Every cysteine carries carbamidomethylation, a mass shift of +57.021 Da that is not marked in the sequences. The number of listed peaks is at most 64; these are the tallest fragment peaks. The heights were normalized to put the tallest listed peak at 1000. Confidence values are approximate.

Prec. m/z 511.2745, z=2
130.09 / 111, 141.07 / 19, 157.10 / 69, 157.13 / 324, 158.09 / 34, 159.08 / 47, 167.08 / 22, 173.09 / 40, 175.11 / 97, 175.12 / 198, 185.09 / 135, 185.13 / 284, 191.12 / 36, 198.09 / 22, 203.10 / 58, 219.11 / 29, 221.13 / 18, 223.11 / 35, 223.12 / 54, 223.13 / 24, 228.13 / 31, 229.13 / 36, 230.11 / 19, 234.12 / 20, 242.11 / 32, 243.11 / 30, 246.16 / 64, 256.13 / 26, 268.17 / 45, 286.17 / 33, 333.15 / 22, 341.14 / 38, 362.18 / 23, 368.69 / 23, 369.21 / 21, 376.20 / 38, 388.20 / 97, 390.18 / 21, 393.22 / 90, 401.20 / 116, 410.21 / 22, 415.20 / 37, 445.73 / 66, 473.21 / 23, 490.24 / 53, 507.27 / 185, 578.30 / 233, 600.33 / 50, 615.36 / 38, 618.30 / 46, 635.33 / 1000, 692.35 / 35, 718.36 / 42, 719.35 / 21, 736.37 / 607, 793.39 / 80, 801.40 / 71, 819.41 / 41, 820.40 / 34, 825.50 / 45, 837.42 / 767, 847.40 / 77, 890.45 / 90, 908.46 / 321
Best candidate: LATTGANFAR
Reliability: almost certain, 99%
Chemical formula: C44H72N14O14 | Calculated mass: 1020.5352 Da | Precursor error: -0.8 ppm | Explained intensity: 82% | Bonds covered: 9 of 9 | Measured neutral mass: 1020.534 Da | Stretches of unproven order: none
Explained peaks: y1 (175.12), y2 (246.16), y3 (393.22), y4 (507.27), y5 (578.30), y6 (635.33), y7 (736.37), y7²⁺ (368.69), y8 (837.42), y9 (908.46), b2 (185.13), b3 (286.17), y1-NH3 (158.09), y2-NH3 (229.13), y3-NH3 (376.20), y4-NH3 (490.24), y6-NH3 (618.30), y7-H2O (718.36), y7-NH3 (719.35), y8-H2O (819.41), y8-NH3 (820.40), y8-H2O²⁺ (410.21), y9-H2O (890.45), y9-H2O²⁺ (445.73), b3-H2O (268.17), b4-H2O (369.21), a2 (157.13), TG-H2O internal (141.07), TG internal (159.08), AT internal (173.09), TT-CO internal (175.11), TT-H2O internal (185.09), FA-CO internal (191.12), TT internal (203.10), FA internal (219.11), TGA internal (230.11), GAN internal (243.11), ANF internal (333.15), GANF internal (390.18)

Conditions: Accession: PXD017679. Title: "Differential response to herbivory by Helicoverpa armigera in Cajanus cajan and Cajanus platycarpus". The sample was taken from Cajanus cajan. Experimental condition: material: leaf. Digestion: trypsin. Analysis was carried out on Q Exactive HF.